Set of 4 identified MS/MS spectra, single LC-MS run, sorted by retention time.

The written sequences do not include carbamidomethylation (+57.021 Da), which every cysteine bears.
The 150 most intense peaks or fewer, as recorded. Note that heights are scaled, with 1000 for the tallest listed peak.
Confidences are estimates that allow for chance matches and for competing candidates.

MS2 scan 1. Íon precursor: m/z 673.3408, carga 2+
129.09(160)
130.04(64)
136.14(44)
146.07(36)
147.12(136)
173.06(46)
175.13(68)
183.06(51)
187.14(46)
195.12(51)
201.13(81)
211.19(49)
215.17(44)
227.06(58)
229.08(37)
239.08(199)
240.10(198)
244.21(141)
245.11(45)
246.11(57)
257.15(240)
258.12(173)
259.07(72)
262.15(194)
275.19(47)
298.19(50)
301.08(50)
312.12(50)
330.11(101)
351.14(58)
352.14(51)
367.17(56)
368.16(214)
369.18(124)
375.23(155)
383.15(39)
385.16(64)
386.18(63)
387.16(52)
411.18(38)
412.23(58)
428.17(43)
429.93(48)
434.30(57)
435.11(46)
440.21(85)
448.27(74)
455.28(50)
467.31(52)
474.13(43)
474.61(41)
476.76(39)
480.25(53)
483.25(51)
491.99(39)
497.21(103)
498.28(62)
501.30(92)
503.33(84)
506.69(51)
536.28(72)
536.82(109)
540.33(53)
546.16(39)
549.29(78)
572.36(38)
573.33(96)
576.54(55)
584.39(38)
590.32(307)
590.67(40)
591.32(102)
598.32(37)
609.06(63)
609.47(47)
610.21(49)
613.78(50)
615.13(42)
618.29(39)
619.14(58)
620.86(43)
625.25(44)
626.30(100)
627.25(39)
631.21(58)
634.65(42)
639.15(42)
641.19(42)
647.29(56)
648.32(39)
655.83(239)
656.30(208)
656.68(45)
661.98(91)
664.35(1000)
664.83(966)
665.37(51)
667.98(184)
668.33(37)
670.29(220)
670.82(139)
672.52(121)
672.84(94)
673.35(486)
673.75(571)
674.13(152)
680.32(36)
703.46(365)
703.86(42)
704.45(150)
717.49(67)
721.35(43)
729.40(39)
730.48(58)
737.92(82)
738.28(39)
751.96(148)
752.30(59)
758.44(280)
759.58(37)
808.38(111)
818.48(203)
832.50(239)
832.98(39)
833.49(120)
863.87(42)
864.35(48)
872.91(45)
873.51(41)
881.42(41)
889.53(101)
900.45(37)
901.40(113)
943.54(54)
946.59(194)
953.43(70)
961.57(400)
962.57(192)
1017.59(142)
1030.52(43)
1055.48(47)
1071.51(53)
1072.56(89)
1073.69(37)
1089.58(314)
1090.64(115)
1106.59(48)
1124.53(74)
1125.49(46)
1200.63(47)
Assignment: QQQEELSQLSR
Reliability: 99%
Modified residues: none; Mass error: +2.7 ppm
Matched peaks: [(175.13, "y1"), (262.15, "y2"), (375.23, "y3"), (503.33, "y4"), (590.32, "y5"), (703.46, "y6"), (832.50, "y7"), (961.57, "y8"), (1089.58, "y9"), (257.15, "b2"), (385.16, "b3"), (244.21, "y2-H2O"), (572.36, "y5-H2O"), (573.33, "y5-NH3"), (1072.56, "y9-NH3"), (1200.63, "y10-NH3"), (239.08, "b2-H2O"), (367.17, "b3-H2O"), (368.16, "b3-NH3"), (497.21, "b4-NH3"), (625.25, "b5-H2O"), (626.30, "b5-NH3"), (953.43, "b8-H2O"), (229.08, "a2"), (664.35, "precursor-H2O++"), (627.25, "b5-NH3 iso1"), (962.57, "y8 iso1"), (1073.69, "y9-NH3 iso1"), (1090.64, "y9 iso1")]

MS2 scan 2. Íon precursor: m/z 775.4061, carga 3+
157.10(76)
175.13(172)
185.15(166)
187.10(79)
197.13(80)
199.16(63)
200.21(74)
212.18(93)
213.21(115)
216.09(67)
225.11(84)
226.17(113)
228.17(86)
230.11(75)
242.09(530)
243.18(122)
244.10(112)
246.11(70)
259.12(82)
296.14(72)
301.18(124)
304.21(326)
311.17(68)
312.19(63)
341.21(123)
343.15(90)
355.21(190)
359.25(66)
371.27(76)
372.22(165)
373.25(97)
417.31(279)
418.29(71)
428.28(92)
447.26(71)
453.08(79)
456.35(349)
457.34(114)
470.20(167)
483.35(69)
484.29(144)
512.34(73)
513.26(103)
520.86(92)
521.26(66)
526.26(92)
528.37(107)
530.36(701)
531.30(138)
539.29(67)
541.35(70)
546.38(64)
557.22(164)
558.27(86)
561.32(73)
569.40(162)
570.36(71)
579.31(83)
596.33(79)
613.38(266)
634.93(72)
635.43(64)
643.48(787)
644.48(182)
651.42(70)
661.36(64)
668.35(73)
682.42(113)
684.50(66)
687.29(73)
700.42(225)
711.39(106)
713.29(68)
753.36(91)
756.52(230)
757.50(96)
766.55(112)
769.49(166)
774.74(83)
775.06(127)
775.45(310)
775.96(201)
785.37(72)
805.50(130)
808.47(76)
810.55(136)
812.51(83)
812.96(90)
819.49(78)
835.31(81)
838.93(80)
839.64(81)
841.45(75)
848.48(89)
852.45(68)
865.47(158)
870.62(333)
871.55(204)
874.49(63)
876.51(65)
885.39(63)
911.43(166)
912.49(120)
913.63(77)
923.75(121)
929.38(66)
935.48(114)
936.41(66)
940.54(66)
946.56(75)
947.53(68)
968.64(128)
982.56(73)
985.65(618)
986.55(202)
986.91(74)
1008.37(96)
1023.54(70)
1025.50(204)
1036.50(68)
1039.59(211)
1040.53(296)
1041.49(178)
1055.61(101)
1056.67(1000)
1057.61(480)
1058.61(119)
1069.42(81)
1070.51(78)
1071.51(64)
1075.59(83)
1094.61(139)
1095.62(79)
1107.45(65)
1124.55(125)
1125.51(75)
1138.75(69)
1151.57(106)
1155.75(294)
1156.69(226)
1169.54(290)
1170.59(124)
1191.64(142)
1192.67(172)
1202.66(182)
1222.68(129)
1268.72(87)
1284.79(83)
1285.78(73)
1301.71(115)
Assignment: IQLEESPNEEVADNLILIER
Reliability: 99%
Modified residues: none; Mass error: +2.5 ppm
Matched peaks: [(175.13, "y1"), (304.21, "y2"), (417.31, "y3"), (530.36, "y4"), (643.48, "y5"), (756.52, "y6"), (870.62, "y7"), (985.65, "y8"), (1056.67, "y9"), (1155.75, "y10"), (1284.79, "y11"), (812.96, "y14++"), (242.09, "b2"), (355.21, "b3"), (484.29, "b4"), (613.38, "b5"), (700.42, "b6"), (911.43, "b8"), (1040.53, "b9"), (1169.54, "b10"), (1268.72, "b11"), (841.45, "b15++"), (1075.59, "b19++"), (512.34, "y4-H2O"), (968.64, "y8-NH3"), (1039.59, "y9-NH3"), (1138.75, "y10-NH3"), (596.33, "b5-NH3"), (682.42, "b6-H2O"), (1023.54, "b9-NH3"), (1151.57, "b10-H2O"), (456.35, "a4 or b8++"), (418.29, "y3 iso1"), (531.30, "y4 iso1"), (644.48, "y5 iso1"), (757.50, "y6 iso1"), (871.55, "y7 iso1"), (912.49, "b8 iso1"), (986.55, "y8 iso1"), (1041.49, "b9 iso1"), (1057.61, "y9 iso1"), (1156.69, "y10 iso1"), (1170.59, "b10 iso1"), (1285.78, "y11 iso1")]

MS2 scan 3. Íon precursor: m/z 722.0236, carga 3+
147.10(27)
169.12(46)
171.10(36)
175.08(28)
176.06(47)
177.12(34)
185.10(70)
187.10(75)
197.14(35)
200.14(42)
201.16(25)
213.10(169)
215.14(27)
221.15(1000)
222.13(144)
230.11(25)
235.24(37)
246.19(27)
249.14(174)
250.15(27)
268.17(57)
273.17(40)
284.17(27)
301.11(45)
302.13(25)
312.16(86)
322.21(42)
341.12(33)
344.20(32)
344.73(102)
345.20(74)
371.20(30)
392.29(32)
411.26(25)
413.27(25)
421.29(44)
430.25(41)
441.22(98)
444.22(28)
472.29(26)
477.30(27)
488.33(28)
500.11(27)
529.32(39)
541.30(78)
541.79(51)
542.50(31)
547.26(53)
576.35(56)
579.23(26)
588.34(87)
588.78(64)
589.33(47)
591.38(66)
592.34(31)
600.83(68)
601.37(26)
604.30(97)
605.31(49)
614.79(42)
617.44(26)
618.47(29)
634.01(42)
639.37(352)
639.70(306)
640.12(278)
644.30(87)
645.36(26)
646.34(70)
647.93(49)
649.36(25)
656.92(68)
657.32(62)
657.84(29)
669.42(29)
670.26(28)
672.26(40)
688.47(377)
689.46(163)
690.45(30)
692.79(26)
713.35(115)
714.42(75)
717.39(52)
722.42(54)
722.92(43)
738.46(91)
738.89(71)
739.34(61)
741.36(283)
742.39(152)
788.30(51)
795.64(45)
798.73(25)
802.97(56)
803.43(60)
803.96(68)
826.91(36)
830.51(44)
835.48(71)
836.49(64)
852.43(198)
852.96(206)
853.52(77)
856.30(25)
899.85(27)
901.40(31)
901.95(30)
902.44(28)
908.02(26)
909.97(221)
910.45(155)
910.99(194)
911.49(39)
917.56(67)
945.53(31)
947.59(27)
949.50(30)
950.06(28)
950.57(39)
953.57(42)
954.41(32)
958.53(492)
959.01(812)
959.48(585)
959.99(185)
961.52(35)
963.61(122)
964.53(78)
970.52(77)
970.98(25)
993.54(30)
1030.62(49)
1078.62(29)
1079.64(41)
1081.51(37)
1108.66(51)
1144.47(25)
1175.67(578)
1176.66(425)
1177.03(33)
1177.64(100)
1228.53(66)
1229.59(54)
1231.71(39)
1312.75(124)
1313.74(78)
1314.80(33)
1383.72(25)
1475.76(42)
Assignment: TFPDVEYHPDQFPGLVFR
Reliability: 99%
Modified residues: none; Mass error: +3.0 ppm
Matched peaks: [(175.08, "y1"), (322.21, "y2"), (421.29, "y3"), (591.38, "y5"), (688.47, "y6"), (344.73, "y6++"), (835.48, "y7"), (963.61, "y8"), (1078.62, "y9"), (1175.67, "y10"), (588.34, "y10++"), (1312.75, "y11"), (1475.76, "y12"), (738.46, "y12++"), (802.97, "y13++"), (909.97, "y15++"), (958.53, "y16++"), (639.37, "y16+++"), (249.14, "b2"), (221.15, "a2"), (852.43, "b7 or y14++"), (964.53, "y8 iso1"), (1176.66, "y10 iso1"), (1313.74, "y11 iso1")]

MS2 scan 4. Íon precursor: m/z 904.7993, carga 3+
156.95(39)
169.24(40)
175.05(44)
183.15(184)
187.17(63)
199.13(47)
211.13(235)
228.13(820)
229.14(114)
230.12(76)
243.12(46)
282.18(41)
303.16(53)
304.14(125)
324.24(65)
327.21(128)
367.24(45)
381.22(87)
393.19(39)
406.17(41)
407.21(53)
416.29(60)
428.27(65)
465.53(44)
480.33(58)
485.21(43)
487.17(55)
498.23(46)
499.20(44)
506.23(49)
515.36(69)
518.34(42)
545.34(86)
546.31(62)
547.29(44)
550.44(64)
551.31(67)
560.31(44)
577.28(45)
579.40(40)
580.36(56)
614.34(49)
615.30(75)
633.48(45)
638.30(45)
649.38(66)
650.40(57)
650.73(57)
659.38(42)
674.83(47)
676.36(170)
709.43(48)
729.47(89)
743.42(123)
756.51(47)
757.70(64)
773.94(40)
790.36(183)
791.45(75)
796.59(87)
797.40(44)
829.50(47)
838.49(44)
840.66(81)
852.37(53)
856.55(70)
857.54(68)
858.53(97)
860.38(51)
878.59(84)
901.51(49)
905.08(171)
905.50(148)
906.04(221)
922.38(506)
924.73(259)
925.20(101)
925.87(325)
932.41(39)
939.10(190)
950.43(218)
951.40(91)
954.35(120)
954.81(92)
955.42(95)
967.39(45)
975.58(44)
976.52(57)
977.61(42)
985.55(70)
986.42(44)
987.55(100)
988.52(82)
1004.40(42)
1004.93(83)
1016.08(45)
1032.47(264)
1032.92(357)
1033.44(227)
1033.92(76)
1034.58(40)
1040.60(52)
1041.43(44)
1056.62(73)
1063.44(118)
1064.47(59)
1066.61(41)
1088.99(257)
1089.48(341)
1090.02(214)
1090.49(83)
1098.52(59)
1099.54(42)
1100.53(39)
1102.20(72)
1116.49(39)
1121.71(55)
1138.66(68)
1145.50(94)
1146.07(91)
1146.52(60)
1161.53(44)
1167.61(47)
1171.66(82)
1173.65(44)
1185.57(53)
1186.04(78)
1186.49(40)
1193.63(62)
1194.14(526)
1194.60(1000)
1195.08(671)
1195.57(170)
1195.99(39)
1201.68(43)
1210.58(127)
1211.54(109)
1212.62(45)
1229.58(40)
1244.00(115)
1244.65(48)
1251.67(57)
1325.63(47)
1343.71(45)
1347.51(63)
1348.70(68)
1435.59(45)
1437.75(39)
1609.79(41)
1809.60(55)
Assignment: NPNPQTLSYTLIAQDAEIEVSPGVR
Reliability: 98%
Modified residues: none; Mass error: -0.2 ppm
Matched peaks: [(175.05, "y1"), (428.27, "y4"), (515.36, "y5"), (614.34, "y6"), (743.42, "y7"), (856.55, "y8"), (1056.62, "y10"), (1171.66, "y11"), (1145.50, "y21++"), (1194.60, "y22++"), (551.31, "b5"), (852.37, "b8"), (1116.49, "b10"), (1229.58, "b11"), (838.49, "y8-H2O"), (840.66, "y16-H2O++"), (406.17, "b4-NH3"), (1098.52, "b10-H2O"), (987.55, "a9"), (922.38, "y17-H2O++ or y17-NH3++")]

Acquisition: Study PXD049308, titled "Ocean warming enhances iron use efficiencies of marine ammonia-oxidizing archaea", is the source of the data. Source species: Nitrosopumilus maritimus SCM1. The study asks how growth temperature and iron availability interact to shape iron requirements and iron use efficiency in the marine ammonia-oxidizing archaeon Nitrosopumilus maritimus SCM1. Cultures were grown at 23, 27 and 32 °C under low-iron (250 nM) and high-iron (1.25 µM) conditions, and whole-cell proteomes were compared. Experimental condition: strain: SCM1; material: whole cells; medium: trace metal clean medium with 1 mM ammonia. Proteolysis was carried out with trypsin. Mass spectrometer: Orbitrap Fusion. Fragment tolerance: 0.5 m/z.